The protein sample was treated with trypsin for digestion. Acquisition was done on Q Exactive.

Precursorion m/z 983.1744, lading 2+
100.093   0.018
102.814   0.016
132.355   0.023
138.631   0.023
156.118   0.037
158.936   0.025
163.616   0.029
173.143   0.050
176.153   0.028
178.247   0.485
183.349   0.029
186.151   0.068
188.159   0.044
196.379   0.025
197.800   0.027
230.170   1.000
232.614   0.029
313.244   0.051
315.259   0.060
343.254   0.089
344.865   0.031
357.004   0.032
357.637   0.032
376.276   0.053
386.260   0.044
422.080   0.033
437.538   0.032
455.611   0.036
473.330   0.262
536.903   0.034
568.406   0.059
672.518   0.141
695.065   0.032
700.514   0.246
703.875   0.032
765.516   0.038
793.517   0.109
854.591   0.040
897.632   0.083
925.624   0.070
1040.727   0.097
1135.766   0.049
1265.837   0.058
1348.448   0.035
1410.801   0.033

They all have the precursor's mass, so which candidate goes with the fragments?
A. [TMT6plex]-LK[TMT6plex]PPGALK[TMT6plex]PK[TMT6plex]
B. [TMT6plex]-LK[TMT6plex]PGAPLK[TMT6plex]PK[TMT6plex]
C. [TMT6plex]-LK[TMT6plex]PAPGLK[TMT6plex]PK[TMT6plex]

B fits best.

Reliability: almost certain
Labelled peaks: 230.170 tag ion | 315.259 a1 | 343.254 b1 | 376.276 y1 | 473.330 y2 | 568.406 int(PLK[TMT6plex]) | 672.518 a2 | 700.514 b2 | 793.517 int(PGAPLK[TMT6plex]) | 854.591 b4 | 897.632 a5 | 925.624 b5 | 1040.727 y5 | 1135.766 b7 | 1265.837 y8